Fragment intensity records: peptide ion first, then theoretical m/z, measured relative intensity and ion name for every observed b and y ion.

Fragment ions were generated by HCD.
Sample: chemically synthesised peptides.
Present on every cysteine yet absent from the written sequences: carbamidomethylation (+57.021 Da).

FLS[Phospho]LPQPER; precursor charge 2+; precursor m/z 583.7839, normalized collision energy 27
175.1190 <4> y1,
261.1598 <15> b2,
313.6665 <8> y5^2,
401.2143 <21> y3,
428.1581 <7> b3,
529.2729 <4> y4,
626.3256 <100> y5,
739.4097 <8> y6,
766.3535 <1> b6,
906.4081 <21> y7

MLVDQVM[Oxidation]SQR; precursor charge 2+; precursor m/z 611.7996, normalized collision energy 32
175.1190 <16> y1,
245.1318 <100> b2,
303.1775 <4> y2,
344.2002 <10> b3,
382.6896 <3> y6^2,
390.2096 <23> y3,
440.2031 <4> y7^2,
459.2272 <6> b4,
489.7373 <5> y8^2,
537.2449 <32> y4,
546.2793 <1> y9^2,
636.3134 <31> y5,
686.3542 <1> b6,
764.3719 <34> y6,
879.3989 <97> y7,
978.4673 <78> y8,
1091.5514 <10> y9

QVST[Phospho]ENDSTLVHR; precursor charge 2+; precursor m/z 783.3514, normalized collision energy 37
175.1190 <53> y1,
228.1343 <22> b2,
312.1779 <68> y2,
411.2463 <39> y3,
524.3303 <28> y4,
625.3780 <24> y5,
712.4100 <100> y6,
827.4370 <46> y7,
941.4799 <94> y8,
1070.5225 <34> y9

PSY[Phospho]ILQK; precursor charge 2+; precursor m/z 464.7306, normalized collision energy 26
147.1128 <48> y1,
185.0921 <15> b2,
275.1714 <15> y2,
388.2554 <11> y3,
416.2042 <2> y6^2,
428.1217 <30> b3,
501.3395 <7> y4,
541.2058 <71> b4,
654.2899 <58> b5,
744.3691 <32> y5,
782.3484 <18> b6,
831.4012 <100> y6

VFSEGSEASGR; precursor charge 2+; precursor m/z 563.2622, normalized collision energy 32
175.1190 <5> y1,
232.1404 <2> y2,
247.1441 <18> b2,
319.1725 <5> y3,
334.1761 <4> b3,
390.2096 <11> y4,
519.2521 <8> y5,
606.2842 <9> y6,
663.3057 <46> y7,
792.3483 <24> y8,
879.3802 <100> y9,
1026.4487 <11> y10

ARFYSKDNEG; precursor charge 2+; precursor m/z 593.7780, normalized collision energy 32
205.0819 <11> y2,
228.1455 <26> b2,
319.1248 <13> y3,
375.2139 <14> b3,
377.2057 <8> b6^2,
434.7192 <61> b7^2,
491.7407 <49> b8^2,
538.2772 <74> b4,
556.2620 <52> b9^2,
562.2467 <15> y5,
625.3093 <100> b5,
649.2787 <11> y6,
753.4042 <62> b6,
868.4312 <93> b7,
959.4105 <12> y8,
982.4741 <11> b8

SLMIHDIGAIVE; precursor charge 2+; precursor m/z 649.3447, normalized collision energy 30
148.0604 <40> y1,
201.1234 <2> b2,
247.1288 <69> y2,
332.1638 <4> b3,
360.2129 <2> y3,
434.2233 <4> b8^2,
469.7419 <15> b9^2,
526.2839 <4> b10^2,
582.3068 <5> b5,
697.3338 <12> b6,
810.4178 <21> b7,
867.4393 <17> b8,
938.4764 <100> b9,
1051.5604 <61> b10,
1150.6289 <5> b11

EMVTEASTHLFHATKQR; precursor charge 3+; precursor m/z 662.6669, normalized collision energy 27
175.1190 <7> y1,
261.0904 <25> b2,
303.1775 <2> y2,
360.1588 <4> b3,
370.7117 <2> y6^2,
431.2725 <2> y3,
444.2459 <2> y7^2,
532.3202 <2> y4,
569.3174 <4> y9^2,
603.3573 <4> y5,
619.8412 <7> y10^2,
663.3573 <22> y11^2,
698.8759 <49> y12^2,
740.4162 <5> y6,
763.3972 <36> y13^2,
813.9210 <100> y14^2,
863.4552 <46> y15^2,
887.4846 <4> y7,
928.9754 <2> y16^2,
1000.5687 <2> y8,
1137.6276 <2> y9

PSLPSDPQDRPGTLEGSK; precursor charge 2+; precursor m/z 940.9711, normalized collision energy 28
185.0921 <10> b2,
234.1448 <2> y2,
291.1663 <8> y3,
298.1761 <13> b3,
420.2089 <4> y4,
597.2878 <41> b6,
642.8307 <36> y12^2,
788.4149 <7> y8,
792.3867 <100> y15^2,
795.8915 <4> b15^2,
848.9286 <33> y16^2,
867.9183 <4> b17^2,
892.4447 <13> y17^2,
937.4261 <8> b9,
944.5160 <19> y9,
1059.5430 <3> y10,
1093.5272 <5> b10,
1284.6543 <84> y12,
1486.7133 <5> y14,
1583.7660 <29> y15,
1590.7759 <5> b15

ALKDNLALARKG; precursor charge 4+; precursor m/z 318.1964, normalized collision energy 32
185.1284 <10> b2,
204.1343 <13> y2,
216.1399 <2> y4^2,
272.6819 <18> y5^2,
308.2005 <7> y6^2,
360.2354 <11> y3,
364.7425 <2> y7^2,
421.7640 <1> y8^2,
428.2504 <6> b4,
431.2725 <100> y4,
479.2774 <1> y9^2,
542.2933 <6> b5,
543.3250 <4> y10^2,
544.3566 <86> y5,
615.3937 <47> y6,
655.3774 <2> b6,
728.4777 <5> y7,
842.5207 <5> y8,
957.5476 <6> y9

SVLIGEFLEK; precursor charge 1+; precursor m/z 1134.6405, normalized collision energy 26
276.1554 <12> y2,
300.1918 <28> b3,
389.2395 <20> y3,
413.2758 <13> b4,
536.3079 <48> y4,
599.3399 <31> b6,
665.3505 <19> y5,
722.3719 <100> y6,
746.4083 <60> b7,
835.4560 <38> y7,
859.4924 <39> b8,
948.5400 <52> y8,
988.5350 <39> b9

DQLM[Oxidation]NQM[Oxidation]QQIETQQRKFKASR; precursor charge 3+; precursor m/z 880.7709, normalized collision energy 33
175.1190 <18> y1,
244.0928 <100> b2,
262.1510 <4> y2,
333.1881 <6> y3,
357.1768 <35> b3,
504.2122 <8> b4,
510.8067 <4> y8^2,
574.8360 <8> y9^2,
608.3515 <6> y5,
618.2552 <4> b5,
625.3598 <26> y10^2,
689.8811 <42> y11^2,
736.4464 <6> y6,
746.4232 <36> y12^2,
810.4525 <32> y13^2,
874.4818 <48> y14^2,
947.9995 <28> y15^2,
1012.0287 <18> y16^2,
1069.0502 <30> y17^2,
1142.5679 <11> y18^2,
1199.1099 <5> y19^2

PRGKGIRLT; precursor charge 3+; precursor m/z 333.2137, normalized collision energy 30
120.0655 <35> y1,
127.5842 <5> b2^2,
220.1424 <34> b4^2,
233.1496 <3> y2,
248.6532 <23> b5^2,
254.1611 <31> b2,
280.1818 <4> y5^2,
311.1826 <15> b3,
383.2458 <56> b7^2,
389.2507 <73> y3,
439.2776 <21> b4,
450.7905 <20> y8^2,
496.2990 <14> b5,
502.3347 <28> y4,
559.3562 <100> y5,
609.3831 <6> b6,
687.4512 <5> y6,
744.4727 <6> y7

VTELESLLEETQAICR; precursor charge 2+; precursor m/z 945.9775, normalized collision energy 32
175.1190 <9> y1,
201.1234 <12> b2,
330.1660 <24> b3,
335.1496 <25> y2,
443.2500 <14> b4,
448.2337 <14> y3,
519.2708 <21> y4,
572.2926 <9> b5,
647.3293 <14> y5,
659.3246 <4> b6,
748.3770 <35> y6,
772.4087 <6> b7,
877.4196 <44> y7,
885.4928 <3> b8,
1006.4622 <86> y8,
1014.5353 <2> b9,
1119.5463 <100> y9,
1232.6304 <29> y10,
1319.6624 <58> y11,
1448.7050 <32> y12,
1561.7891 <10> y13,
1690.8317 <5> y14